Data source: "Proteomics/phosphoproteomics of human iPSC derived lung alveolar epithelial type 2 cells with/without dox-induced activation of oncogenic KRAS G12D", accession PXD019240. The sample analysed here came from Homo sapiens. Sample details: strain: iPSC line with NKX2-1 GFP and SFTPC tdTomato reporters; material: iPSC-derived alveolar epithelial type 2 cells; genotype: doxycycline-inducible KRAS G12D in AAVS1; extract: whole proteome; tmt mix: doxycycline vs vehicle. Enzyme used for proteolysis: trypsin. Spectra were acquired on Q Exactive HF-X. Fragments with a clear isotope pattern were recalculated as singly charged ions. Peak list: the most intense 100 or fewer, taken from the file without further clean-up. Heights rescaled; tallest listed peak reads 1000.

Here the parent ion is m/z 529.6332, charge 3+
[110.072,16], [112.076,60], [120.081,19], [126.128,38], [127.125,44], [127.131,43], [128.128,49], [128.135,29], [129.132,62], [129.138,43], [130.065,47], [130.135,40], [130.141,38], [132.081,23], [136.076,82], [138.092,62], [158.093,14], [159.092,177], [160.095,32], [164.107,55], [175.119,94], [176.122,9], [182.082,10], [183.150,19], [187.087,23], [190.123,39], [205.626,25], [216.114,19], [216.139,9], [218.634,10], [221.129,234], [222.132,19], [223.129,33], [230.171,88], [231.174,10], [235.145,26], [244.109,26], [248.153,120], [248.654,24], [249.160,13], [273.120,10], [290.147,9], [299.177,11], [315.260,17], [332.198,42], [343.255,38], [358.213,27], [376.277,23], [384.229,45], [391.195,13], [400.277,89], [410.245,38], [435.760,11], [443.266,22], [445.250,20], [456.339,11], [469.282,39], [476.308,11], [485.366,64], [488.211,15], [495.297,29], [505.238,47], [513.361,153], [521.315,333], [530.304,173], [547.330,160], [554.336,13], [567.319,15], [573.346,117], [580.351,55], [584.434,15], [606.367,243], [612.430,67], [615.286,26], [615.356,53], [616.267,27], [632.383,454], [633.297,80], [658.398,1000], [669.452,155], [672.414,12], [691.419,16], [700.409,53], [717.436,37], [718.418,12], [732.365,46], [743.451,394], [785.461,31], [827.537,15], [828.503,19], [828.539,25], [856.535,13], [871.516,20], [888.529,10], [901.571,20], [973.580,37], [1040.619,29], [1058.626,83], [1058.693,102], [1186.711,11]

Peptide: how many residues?
It has 12 residues.

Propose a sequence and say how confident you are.
[TMT6plex]-LGLVGWVQNTDR
Confidence: high, 99%

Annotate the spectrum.
y1 = 175.119; y2 = 290.147; y3 = 391.195; y4 = 505.238; y5 = 633.297; y6 = 732.365; b1 = 343.255; b2 = 400.277; b3 = 513.361; b4 = 612.430; b5 = 669.452; y1-NH3 = 158.093; y2-NH3 = 273.120; y4-NH3 = 488.211; y5-H2O = 615.286; y5-NH3 = 616.267; a1 = 315.260; a3 = 485.366; a4 = 584.434; imm W = 159.092; whole tag = 230.171; tag reporter = 126.128; tag reporter = 127.125; tag reporter = 127.131; tag reporter = 128.128; tag reporter = 128.135; tag reporter = 129.132; tag reporter = 129.138; tag reporter = 130.135; tag reporter = 130.141; imm W iso1 = 160.095; y1 iso1 = 176.122; whole tag iso1 = 231.174

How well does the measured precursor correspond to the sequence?
Calculated m/z 529.6333 implies an error of -0.1 ppm.

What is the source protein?
Acylphosphatase-1 (ACYP1, P07311), residues 34 to 45.

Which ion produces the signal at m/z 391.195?
The ion y3 gives the peak at m/z 391.195; it corresponds to the last 3 residues (TDR), charge 1+.